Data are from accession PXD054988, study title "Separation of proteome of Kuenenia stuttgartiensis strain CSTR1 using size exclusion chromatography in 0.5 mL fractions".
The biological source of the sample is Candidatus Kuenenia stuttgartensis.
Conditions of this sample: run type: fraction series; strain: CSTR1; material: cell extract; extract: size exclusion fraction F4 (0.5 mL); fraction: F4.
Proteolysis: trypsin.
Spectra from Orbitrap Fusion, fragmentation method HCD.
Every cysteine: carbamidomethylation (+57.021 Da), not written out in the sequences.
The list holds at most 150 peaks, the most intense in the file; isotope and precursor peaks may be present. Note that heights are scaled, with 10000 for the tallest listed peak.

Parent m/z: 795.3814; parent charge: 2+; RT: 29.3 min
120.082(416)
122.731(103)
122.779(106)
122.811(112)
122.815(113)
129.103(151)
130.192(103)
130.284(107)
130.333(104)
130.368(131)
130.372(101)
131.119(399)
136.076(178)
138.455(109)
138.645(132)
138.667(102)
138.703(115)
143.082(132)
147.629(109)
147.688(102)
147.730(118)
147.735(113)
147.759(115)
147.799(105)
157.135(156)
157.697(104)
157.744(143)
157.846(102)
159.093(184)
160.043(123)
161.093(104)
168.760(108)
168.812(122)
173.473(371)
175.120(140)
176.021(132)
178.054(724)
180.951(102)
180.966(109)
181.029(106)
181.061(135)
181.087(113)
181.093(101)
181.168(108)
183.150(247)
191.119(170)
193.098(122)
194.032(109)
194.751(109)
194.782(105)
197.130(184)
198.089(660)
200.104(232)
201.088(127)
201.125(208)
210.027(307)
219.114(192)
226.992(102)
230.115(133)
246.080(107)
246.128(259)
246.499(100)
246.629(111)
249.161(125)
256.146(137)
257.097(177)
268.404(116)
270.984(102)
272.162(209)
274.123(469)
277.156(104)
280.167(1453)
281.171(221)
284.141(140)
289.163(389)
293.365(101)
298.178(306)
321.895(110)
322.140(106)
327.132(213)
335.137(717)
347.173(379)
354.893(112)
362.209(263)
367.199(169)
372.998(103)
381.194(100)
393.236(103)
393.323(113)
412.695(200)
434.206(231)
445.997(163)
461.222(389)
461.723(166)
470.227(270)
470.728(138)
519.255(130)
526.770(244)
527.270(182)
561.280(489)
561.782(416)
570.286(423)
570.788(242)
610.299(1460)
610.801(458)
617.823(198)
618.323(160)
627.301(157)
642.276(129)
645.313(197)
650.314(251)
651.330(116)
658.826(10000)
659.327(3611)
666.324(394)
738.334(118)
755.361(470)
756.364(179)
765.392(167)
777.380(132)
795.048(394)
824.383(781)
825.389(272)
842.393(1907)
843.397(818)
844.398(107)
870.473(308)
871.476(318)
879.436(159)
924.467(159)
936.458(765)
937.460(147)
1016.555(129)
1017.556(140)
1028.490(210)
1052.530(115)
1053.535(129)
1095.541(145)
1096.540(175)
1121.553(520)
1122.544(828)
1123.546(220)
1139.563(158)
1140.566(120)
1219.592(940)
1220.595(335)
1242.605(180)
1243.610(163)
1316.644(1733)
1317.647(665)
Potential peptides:
* LCPPWGNVFTENR - 0.99
Modifications: only the fixed ones; Error: +1.6 ppm; Bonds covered: 10 of 12; Precursor neutral mass: 1588.748 Da; Order not shown by the fragments: L1-C2, T10-E11
Annotated peaks:
mz,ion
120.082,imm. F
159.093,imm. W
175.120,y1
246.128,a2
256.146,PW-CO internal
274.123,b2
284.141,PW internal
289.163,y2
381.194,PPW internal
519.255,y4
610.299,y10++
610.801,y10++ isotope
650.314,y11-NH3++
651.330,PPWGNV internal
658.826,y11++
659.327,y11++ isotope
666.324,y5
765.392,y6
879.436,y7
936.458,y8
937.460,y8 isotope
1122.544,y9
1123.546,y9 isotope
1219.592,y10
1220.595,y10 isotope
1316.644,y11
1317.647,y11 isotope